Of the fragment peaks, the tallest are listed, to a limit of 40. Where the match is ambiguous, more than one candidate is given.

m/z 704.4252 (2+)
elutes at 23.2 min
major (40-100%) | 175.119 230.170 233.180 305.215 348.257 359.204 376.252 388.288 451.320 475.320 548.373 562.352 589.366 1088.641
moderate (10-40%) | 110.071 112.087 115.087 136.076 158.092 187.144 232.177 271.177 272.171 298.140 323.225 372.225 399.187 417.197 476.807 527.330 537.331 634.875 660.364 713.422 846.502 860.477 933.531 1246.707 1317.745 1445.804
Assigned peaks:
m/z 451.320: y1 +K[+304.2071]
m/z 548.373: y2 +P
m/z 846.502: y5 +PSN
m/z 933.531: y6 +S
m/z 376.252: b1 +[+304.2071]-A
m/z 475.320: b2 +V
m/z 562.352: b3 +S
m/z 860.477: b6 +PSN
m/z 348.257: a1
m/z 305.215: cleaved tag
Best candidate: [+304.2071]-AVSPSNPK[+304.2071] (secure)
Modifications: a TMTpro tag on the N-terminus and a TMTpro tag on K8
Monoisotopic mass: 1406.8379 Da
Precursor mass error: -1.4 ppm
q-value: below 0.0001
Taxon: Homo sapiens
Observed mass: 1406.836 Da

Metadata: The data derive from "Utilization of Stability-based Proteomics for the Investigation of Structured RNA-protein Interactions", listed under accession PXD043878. The sample is from Homo sapiens. The sample: strain: LNCaP; material: nuclear lysate. Digestion: trypsin. Run on Orbitrap Exploris 480, fragmented with HCD.